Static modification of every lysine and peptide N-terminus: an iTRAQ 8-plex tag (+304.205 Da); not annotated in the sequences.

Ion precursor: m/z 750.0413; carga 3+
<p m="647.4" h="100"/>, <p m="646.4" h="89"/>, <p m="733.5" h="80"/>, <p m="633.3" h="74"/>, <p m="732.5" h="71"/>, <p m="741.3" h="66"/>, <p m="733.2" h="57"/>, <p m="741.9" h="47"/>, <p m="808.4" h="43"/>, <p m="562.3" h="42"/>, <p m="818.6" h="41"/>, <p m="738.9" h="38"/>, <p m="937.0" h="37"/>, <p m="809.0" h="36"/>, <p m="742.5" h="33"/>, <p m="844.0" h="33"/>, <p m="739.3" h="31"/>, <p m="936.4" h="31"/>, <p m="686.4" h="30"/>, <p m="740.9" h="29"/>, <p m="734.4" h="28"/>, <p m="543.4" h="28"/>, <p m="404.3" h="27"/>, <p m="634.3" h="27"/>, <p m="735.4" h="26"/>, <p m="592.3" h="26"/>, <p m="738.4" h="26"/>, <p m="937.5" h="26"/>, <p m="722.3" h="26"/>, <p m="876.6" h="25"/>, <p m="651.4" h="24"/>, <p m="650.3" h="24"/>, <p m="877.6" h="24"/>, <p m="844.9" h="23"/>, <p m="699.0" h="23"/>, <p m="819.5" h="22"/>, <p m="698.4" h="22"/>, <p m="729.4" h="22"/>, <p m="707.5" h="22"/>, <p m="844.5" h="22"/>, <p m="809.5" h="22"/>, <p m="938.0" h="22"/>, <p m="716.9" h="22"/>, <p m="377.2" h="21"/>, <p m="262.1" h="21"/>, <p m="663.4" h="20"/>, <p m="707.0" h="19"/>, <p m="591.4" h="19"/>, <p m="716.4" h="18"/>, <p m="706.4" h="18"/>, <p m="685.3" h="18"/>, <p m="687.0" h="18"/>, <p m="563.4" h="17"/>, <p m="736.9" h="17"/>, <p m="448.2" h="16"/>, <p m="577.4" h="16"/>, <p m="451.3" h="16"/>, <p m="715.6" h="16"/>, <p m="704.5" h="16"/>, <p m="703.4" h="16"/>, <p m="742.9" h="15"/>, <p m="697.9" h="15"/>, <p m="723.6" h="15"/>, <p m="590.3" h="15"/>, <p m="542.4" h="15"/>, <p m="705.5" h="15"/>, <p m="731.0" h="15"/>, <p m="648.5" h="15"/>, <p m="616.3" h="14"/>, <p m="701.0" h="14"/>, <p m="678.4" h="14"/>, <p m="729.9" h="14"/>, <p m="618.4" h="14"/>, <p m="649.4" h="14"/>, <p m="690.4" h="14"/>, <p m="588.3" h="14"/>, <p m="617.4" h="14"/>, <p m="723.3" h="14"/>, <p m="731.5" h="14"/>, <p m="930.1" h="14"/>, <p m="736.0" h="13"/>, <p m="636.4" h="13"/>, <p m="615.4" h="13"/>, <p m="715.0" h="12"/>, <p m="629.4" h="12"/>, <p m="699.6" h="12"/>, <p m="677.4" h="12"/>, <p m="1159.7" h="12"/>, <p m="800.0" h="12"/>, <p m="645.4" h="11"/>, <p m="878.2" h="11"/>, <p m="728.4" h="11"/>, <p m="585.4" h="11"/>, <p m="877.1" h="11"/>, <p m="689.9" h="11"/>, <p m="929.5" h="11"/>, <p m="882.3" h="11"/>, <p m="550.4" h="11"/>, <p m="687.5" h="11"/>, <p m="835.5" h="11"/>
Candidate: VWLDPNETNEIANAN[Deamidated]SR [35%]; alternatively another sequence or form [65%]
Observed mass: 2247.102 Da
Identified fragments: y2 = 262.1 | y3 = 377.2 | y4 = 448.2 | y5 = 562.3 | y6 = 633.3 | b1 = 404.3 | b2 = 590.3 | b3 = 703.4 | b4 = 818.6 | b11++ = 808.4 | b12++ = 844.0 | b14++ = 936.4 | y5 13C = 563.4 | y6 13C = 634.3 | b4 13C = 819.5

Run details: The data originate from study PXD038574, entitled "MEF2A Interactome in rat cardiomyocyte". The biological material was derived from Rattus norvegicus. enzyme=trypsin. Run on Orbitrap Fusion, fragmented with CID. Fragment masses are of low resolution, good to about 0.5 m/z.